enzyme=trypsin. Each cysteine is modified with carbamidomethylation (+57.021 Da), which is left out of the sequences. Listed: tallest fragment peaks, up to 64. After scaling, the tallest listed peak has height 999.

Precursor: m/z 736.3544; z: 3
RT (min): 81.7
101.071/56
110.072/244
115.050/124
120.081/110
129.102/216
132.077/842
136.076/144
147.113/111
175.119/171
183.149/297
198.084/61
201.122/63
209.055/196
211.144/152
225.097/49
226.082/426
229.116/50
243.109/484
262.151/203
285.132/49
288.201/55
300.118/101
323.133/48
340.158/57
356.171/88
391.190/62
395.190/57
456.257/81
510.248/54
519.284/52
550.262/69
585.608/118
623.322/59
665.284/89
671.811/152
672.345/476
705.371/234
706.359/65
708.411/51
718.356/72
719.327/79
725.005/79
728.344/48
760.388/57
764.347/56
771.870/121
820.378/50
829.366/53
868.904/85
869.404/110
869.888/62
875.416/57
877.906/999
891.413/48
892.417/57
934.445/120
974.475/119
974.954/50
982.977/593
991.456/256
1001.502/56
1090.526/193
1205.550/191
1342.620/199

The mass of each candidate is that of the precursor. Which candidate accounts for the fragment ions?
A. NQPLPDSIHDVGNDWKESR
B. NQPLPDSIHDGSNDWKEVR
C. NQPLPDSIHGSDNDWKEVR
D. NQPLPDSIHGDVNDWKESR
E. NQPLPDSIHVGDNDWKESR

Candidate A.

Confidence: 0.99
Annotated peaks: Q immonium 101.071, H immonium 110.072, y1+ 175.119, internal PL-CO 183.149, internal SI 201.122, internal PL 211.144, b2-H2O+ 225.097, b2-NH3+ 226.082, b2+ 243.109, y2+ 262.151, internal PDS 300.118, b3-NH3+ 323.133, b3+ 340.158, y3+ 391.190, y4+ 519.284, b10-H2O++ 550.262, internal PDSIHD 665.284, y11++ 671.811, y5+ 705.371, y12++ 728.344, y13++ 771.870, y6+ 820.378, y14++ 829.366, y15-H2O++ 868.904, y15-NH3++ 869.404, y15++ 877.906, y7+ 934.445, y17-NH3++ 974.475, y17++ 982.977, y8+ 991.456, y9+ 1090.526, y10+ 1205.550, y11+ 1342.620